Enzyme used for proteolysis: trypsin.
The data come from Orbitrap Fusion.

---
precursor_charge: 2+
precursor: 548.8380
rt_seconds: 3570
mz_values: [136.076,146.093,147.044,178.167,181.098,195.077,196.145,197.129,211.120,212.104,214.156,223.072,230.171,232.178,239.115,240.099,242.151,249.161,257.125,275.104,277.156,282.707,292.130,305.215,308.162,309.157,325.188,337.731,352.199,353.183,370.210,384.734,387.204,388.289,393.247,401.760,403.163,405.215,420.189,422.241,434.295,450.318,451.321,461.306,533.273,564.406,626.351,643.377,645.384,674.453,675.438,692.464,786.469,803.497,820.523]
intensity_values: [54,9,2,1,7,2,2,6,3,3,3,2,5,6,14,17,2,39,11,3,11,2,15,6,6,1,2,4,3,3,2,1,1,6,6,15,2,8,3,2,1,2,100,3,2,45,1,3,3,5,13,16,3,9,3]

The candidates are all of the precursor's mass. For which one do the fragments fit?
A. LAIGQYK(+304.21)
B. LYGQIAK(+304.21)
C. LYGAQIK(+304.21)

Answer: C
The number of matched b and y ions is 1 for A, 3 for B and 7 for C.

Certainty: 0.85
Ion assignments: y1 451.32 | y2 564.41 | y3 692.46 | y5 820.52 | b2 277.16 | b4 405.22 | b5 533.27 | y1-NH3 434.30 | y3-H2O 674.45 | y3-NH3 675.44 | y5-NH3 803.50 | b4-H2O 387.20 | a2 249.16 | QI-CO internal 214.16 | QI internal 242.15 | GAQ internal 257.13 | YGA internal 292.13 | GAQI internal 370.21 | YGAQ internal 420.19 | imm(Y) 136.08 | cleaved tag 305.22